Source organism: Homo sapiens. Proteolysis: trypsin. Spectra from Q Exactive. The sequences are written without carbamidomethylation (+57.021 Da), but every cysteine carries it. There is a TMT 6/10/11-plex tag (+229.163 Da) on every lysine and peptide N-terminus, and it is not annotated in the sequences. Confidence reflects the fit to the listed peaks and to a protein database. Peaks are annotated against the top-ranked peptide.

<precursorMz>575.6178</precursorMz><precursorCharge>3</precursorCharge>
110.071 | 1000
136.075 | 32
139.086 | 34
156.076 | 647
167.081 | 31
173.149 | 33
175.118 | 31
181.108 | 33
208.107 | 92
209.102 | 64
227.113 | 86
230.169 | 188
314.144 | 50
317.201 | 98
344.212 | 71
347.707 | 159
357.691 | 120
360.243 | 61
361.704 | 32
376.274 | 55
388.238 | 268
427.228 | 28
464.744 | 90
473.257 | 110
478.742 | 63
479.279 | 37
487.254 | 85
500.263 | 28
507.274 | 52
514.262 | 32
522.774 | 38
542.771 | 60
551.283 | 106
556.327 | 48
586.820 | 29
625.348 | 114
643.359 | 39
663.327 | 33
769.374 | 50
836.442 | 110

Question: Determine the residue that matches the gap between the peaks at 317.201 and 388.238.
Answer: Between the peaks lies a gap of 71.037, matching alanine (A), for which the residue mass is 71.037.

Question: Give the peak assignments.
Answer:
mz,ion
110.071,imm. H
156.076,y1
209.102,y2-H2O
227.113,y2
230.169,whole tag
314.144,y3
317.201,b1
360.243,a2
388.238,b2
427.228,y4
487.254,b8-H3PO4 2+
522.774,b9-H3PO4 2+
551.283,b10-H3PO4 2+
556.327,b4
625.348,b5-H3PO4
836.442,b7-H3PO4

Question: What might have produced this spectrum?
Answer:
1. SAPAS(ph)PNHAGVLSAH [near certain]

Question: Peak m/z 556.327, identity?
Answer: You are looking at b4 at m/z 556.327, which corresponds to the first 4 residues (SAPA), charge 1+.